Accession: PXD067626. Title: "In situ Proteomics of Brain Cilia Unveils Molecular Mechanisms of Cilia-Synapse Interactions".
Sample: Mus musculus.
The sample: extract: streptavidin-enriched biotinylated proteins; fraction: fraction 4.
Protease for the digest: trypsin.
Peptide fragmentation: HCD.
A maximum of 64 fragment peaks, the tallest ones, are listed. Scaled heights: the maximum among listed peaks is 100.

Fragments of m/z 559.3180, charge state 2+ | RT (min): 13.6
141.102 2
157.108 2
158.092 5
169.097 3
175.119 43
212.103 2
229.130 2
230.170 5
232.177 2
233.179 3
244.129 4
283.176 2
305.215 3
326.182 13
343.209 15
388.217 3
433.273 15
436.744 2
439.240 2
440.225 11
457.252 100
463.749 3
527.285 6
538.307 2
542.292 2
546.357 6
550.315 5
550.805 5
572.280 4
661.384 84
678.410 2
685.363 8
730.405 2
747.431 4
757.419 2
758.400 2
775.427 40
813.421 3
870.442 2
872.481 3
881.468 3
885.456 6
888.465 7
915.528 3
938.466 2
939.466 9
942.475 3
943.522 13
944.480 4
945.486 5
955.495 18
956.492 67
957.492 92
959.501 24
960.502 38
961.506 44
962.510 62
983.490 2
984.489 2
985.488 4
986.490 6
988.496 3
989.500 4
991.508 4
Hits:
1. [+304.2071]-QLDNPAR (high, 99%)
Theoretical neutral mass: 1116.6212 Da | Precursor mass error: +0.2 ppm | Bonds covered: 6 of 6 | Precursor neutral mass: 1116.621 Da
Labelled peaks:
- 141.102: internal-PA-CO
- 157.108: y1-H2O
- 158.092: y1-NH3
- 169.097: internal-PA
- 175.119: y1
- 212.103: internal-NP
- 229.130: y4^2
- 305.215: cleaved tag
- 326.182: y3-NH3
- 343.209: y3
- 433.273: b1
- 439.240: y4-H2O
- 440.225: y4-NH3
- 457.252: y4
- 546.357: b2
- 550.315: precursor-H2O^2
- 550.805: precursor-NH3^2
- 572.280: y5
- 661.384: b3
- 685.363: y6
- 747.431: a4
- 757.419: b4-H2O
- 758.400: b4-NH3
- 775.427: b4
- 872.481: b5
- 915.528: a6
- 943.522: b6